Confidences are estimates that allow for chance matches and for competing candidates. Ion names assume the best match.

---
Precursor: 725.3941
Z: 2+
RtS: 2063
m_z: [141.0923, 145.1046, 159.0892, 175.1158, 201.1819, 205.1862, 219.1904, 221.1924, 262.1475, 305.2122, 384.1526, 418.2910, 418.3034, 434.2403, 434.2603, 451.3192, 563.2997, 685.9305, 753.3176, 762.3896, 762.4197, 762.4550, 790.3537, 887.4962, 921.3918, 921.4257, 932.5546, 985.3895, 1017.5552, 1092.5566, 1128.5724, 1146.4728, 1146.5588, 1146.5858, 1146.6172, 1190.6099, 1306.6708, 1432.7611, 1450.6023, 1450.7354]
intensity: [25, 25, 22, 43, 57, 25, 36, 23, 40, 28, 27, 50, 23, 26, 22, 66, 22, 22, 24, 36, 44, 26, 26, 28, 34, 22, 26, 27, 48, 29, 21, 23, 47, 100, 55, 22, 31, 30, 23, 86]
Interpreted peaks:
175.12  y1
262.15  y2
305.21  cleaved tag
434.26  b1
563.30  b2
887.50  y8
Likeliest peptide: (itraq8)-EEELQAALSR (likely, 70%)
Measured neutral mass: 1448.774 Da

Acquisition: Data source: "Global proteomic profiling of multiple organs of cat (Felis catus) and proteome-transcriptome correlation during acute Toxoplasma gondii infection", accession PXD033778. Taxon: Felis catus. Sample conditions: time: 7 days post-infection. Digestion of the proteins employed trypsin. Measured on TripleTOF 5600.